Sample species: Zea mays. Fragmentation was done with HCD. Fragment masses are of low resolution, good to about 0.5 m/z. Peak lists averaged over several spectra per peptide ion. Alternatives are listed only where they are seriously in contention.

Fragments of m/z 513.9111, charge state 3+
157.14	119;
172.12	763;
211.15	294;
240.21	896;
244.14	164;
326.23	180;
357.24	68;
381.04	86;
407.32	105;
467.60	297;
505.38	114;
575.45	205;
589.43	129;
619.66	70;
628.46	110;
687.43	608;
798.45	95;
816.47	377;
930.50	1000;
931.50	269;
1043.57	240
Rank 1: GNLDPLNEYPDHR
Reliability: 99%
PTMs: none; Calculated monoisotopic mass: 1538.7114 Da; Intensity explained: 59%
Fragment annotation:
y1-18 157.14
b2 172.12
y9^3 381.04
y10^2 628.46
y5 687.43
y6-18 798.45
y6 816.47
y7 930.50
y7+i 931.50
y8 1043.57